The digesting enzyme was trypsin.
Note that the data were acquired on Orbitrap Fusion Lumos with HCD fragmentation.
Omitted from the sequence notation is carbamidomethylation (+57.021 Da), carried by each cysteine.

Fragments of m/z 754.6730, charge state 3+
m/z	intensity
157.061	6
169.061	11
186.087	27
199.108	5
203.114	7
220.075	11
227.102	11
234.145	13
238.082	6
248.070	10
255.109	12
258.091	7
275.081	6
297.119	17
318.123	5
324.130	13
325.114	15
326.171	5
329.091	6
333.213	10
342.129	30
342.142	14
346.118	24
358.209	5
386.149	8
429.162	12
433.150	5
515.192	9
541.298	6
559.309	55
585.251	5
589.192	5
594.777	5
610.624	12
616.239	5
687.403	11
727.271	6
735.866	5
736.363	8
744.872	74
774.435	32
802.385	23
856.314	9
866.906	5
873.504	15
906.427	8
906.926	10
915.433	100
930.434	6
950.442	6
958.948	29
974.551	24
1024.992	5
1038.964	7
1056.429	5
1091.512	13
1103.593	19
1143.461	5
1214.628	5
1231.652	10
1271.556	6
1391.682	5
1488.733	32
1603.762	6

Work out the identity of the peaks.
169.061 = b2-NH3+, 186.087 = b2+, 199.108 = internal PE-CO, 220.075 = internal CS-CO, 227.102 = internal PE, 234.145 = y2+, 248.070 = internal CS, 258.091 = internal PC, 275.081 = internal NC, 318.123 = a3+, 326.171 = internal PEV, 329.091 = b3-NH3+, 333.213 = y3+, 342.129 = internal PED, 346.118 = b3+, 386.149 = internal PCQ, 429.162 = internal SPED, 433.150 = b4+, 515.192 = internal PCQE, 541.298 = y5-H2O+, 559.309 = y5+, 616.239 = internal PCQET, 687.403 = y6+, 727.271 = internal PEDPCQ, 735.866 = y13-H2O++, 736.363 = y13-NH3++, 744.872 = y13++, 774.435 = y7+, 802.385 = y14++, 866.906 = y15++, 873.504 = y8+, 906.427 = y16-H2O++, 906.926 = y16-NH3++, 915.433 = y16++, 950.442 = y17-NH3++, 958.948 = y17++, 974.551 = y9+, 1038.964 = y18++, 1103.593 = y10+, 1214.628 = y11-NH3+, 1231.652 = y11+, 1391.682 = y12+, 1488.733 = y13+, 1603.762 = y14+

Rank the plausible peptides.
ANCSPEDPCQETVSKPEVSK
P(correct): 0.99

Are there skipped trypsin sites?
No, none.

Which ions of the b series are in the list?
b2, b3 and b4.

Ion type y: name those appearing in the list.
y2, y3, y5, y6, y7, y8, y9, y10, y11, y12, y13, y14, y15, y16, y17 and y18.

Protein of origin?
Proline-rich transmembrane protein 2 (PRRT2, Q7Z6L0), residues 97 to 116.